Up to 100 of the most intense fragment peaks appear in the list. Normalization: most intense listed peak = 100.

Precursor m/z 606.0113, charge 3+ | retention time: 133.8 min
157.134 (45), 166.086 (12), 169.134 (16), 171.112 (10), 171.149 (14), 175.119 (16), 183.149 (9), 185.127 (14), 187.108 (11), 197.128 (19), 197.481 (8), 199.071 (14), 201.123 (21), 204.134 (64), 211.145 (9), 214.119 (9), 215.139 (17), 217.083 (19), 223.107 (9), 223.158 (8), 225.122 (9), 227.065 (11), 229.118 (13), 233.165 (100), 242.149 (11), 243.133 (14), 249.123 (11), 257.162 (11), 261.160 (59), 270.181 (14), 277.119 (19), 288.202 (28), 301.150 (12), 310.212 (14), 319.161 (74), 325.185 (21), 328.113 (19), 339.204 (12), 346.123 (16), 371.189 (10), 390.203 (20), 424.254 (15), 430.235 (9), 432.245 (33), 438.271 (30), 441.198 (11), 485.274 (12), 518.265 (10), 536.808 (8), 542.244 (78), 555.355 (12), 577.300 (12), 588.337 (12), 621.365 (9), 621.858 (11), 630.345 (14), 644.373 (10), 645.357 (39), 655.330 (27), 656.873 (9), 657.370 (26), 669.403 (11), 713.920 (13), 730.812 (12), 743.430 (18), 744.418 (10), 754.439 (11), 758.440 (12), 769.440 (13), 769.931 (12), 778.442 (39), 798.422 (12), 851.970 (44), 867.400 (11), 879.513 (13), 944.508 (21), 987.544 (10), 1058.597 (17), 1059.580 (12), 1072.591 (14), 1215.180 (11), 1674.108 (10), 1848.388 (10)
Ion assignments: y2 = 204.134; y3 = 319.161; y4 = 432.245; y6 = 588.337; y7 = 645.357; y8 = 758.440; y10 = 944.508; y11 = 1072.591; y11++ = 536.808; y13++ = 621.858; y14++ = 657.370; y15++ = 713.920; y16++ = 778.442; y17++ = 851.970; b2 = 261.160; b3 = 390.203; b7 = 744.418; b9 = 987.544; b10 = 1058.597; y2-NH3 = 187.108; y3-H2O = 301.150; y16-H2O++ = 769.440; y16-NH3++ = 769.931; b4-H2O = 485.274; b16-NH3++ = 798.422; a2 = 233.165; int LA-CO = 157.134; int GI = 171.112; int LA = 185.127; int IN[Deamidated]-CO = 201.123; int GGV = 214.119; int EL-CO = 215.139; int EL-H2O = 225.122; int IN[Deamidated] = 229.118; int LAG = 242.149; int EL = 243.133; int FE-CO = 249.123; int GVI = 270.181; int FE = 277.119
Putative peptide: IFELAGIKDALGGVIN[Deamidated]GK - confident
Modifications: deamidation on N16; Elemental formula: C83H138N20O25; Mass error: -1.2 ppm; Matched intensity: 58%; Backbone bonds with an ion: 14 of 17

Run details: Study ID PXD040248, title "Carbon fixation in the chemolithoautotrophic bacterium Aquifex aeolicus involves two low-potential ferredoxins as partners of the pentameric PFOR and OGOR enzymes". The sample was sourced from Aquifex aeolicus. Recorded for this sample: strain: VF5; material: cells; medium: SME mineral medium with H2/CO2 and thiosulfate; time: late exponential phase; extract: soluble fraction. Protease: trypsin. The measurements used Q Exactive as the mass spectrometer and HCD for fragmentation.